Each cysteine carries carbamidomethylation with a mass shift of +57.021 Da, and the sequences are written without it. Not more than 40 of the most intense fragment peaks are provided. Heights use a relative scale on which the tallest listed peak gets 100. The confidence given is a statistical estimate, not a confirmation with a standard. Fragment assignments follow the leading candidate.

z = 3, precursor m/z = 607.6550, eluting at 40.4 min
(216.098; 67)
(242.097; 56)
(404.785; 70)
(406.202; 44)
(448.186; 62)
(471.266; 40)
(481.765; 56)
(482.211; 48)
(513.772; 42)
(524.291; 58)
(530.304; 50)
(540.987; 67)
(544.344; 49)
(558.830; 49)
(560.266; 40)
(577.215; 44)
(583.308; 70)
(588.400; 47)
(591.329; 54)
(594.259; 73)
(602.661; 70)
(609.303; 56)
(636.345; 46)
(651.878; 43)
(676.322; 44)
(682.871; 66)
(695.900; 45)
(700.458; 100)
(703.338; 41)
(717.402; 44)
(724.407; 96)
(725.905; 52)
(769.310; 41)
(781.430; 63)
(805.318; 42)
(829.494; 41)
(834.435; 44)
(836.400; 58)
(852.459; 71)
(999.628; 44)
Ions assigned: 700.458 (y6), 829.494 (y7), 695.900 (y12 2+), 724.407 (y13 2+), 781.430 (y14 2+), 594.259 (b6)
Call: TGTNGYLDGLEIGQVRK (prob. 0.90)
Chemical formula: C78H129N23O27
Theoretical neutral mass: 1819.9428 Da
Precursor mass error: +0.2 ppm
Matched intensity: 19%
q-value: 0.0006
Source protein: ATP synthase subunit alpha, chloroplastic (atpA, P56757)
Protein positions: 440-456
Organism: Arabidopsis thaliana
Neutral mass: 1819.943 Da

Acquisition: Species of origin: Arabidopsis thaliana. Sample details: material: seedlings; time: 10 days; extract: anti-GFP immunoprecipitation. Proteins were cut into peptides with trypsin. Instrument: timsTOF Pro (fragmentation by CID).